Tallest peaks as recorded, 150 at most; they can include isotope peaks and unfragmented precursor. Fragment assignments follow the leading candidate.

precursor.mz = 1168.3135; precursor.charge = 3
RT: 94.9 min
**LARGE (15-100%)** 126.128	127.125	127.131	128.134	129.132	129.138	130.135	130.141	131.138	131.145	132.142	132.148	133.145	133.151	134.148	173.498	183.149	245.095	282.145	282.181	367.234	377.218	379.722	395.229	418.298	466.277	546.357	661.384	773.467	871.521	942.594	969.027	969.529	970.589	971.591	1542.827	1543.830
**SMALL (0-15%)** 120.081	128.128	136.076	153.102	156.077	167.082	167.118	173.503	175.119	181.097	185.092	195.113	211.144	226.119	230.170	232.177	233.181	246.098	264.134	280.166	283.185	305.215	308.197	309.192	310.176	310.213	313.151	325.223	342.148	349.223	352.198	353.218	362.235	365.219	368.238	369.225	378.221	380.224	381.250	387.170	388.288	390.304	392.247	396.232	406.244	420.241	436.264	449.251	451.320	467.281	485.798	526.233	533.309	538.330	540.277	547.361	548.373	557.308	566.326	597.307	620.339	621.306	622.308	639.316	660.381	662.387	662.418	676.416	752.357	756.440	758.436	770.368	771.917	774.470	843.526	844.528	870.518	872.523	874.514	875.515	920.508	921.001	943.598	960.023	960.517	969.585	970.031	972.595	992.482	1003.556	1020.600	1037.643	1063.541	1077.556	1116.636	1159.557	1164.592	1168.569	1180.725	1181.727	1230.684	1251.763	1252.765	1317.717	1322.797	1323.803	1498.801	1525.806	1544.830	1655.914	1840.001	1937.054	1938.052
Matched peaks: 126.128 is reporter; 127.125 is reporter; 127.131 is reporter; 128.128 is reporter; 128.134 is reporter; 129.132 is reporter; 129.138 is reporter; 130.135 is reporter; 130.141 is reporter; 131.138 is reporter; 131.145 is reporter; 132.142 is reporter; 132.148 is reporter; 133.145 is reporter; 133.151 is reporter; 134.148 is reporter; 167.082 is internal PS-H2O; 167.118 is internal PP-CO; 175.119 is y1; 183.149 is internal PL-CO; 185.092 is internal PS; 195.113 is internal PP; 211.144 is internal PL; 226.119 is internal PQ; 245.095 is internal PM[Oxidation]; 246.098 is internal PM[Oxidation] isotope; 264.134 is internal PPS-H2O; 282.145 is internal PPS; 282.181 is internal PIA; 283.185 is internal PIA isotope; 305.215 is tag ion; 308.197 is internal PPL; 310.213 is internal PLV; 313.151 is internal PQS; 342.148 is internal PM[Oxidation]P; 352.198 is y3-NH3; 353.218 is internal PIAA; 369.225 is y3; 381.250 is internal VPIA; 387.170 is internal AAPM[Oxidation]; 390.304 is a1; 395.229 is internal PPSI; 396.232 is internal PPSI isotope; 418.298 is b1; 449.251 is y4-NH3; 466.277 is y4; 467.281 is y4 isotope; 526.233 is internal PM[Oxidation]PPS; 540.277 is internal PQSNL; 546.357 is b2; 547.361 is b2 isotope; 597.307 is internal PIAAPM[Oxidation]; 620.339 is internal PPSIPQ; 639.316 is internal PM[Oxidation]PPSI; 661.384 is b3; 662.387 is b3 isotope; 676.416 is y6; 756.440 is y7-NH3; 758.436 is b4; 771.917 is y14 2+; 773.467 is y7; 774.470 is y7 isotope; 843.526 is a5; 844.528 is a5 isotope; 871.521 is b5; 872.523 is b5 isotope; 874.514 is y8; 875.515 is y8 isotope; 920.508 is y17 2+; 921.001 is y17 2+ isotope; 942.594 is a6; 943.598 is a6 isotope; 960.023 is y18-H2O 2+; 960.517 is y18-H2O 2+ isotope; 969.027 is y18 2+; 969.529 is y18 2+ isotope; 970.031 is y18 2+ 2nd isotope; 970.589 is b6; 971.591 is b6 isotope; 972.595 is b6 2nd isotope; 1003.556 is y9; 1116.636 is y10; 1180.725 is b8; 1181.727 is b8 isotope; 1230.684 is y11; 1251.763 is b9; 1252.765 is b9 isotope; 1317.717 is y12; 1322.797 is b10; 1323.803 is b10 isotope; 1525.806 is y14-NH3; 1542.827 is y14; 1543.830 is y14 isotope; 1544.830 is y14 2nd isotope; 1655.914 is y15; 1840.001 is y17; 1937.054 is y18; 1938.052 is y18 isotope
Top hit: [TMTpro]-LQDPLVPIAAPM[Oxidation]PPSIPQSNLETPPLPPPR
How sure: high
Alternatives: none found
Molecular formula: C154[13C]7H261N37[15N]2O45S | Monoisotopic mass: 3501.9230 Da | Explained intensity: 83% | Backbone bonds with an ion: 23 of 29 | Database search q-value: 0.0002 | Protein: Synaptojanin-1 (Synj1, Q62910) | Position in protein: 1257-1286 | Species: Rattus norvegicus | Measured neutral mass: 3501.919 Da | Order not fixed by the main ion series: P7-I8, P11-M12, P14-S15, P17-Q18, P25-L26

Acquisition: The biological material was derived from Rattus norvegicus. Sample details: material: whole brain. The peptides result from digestion with trypsin. The instrument in this experiment was Orbitrap Fusion; ions were fragmented by HCD.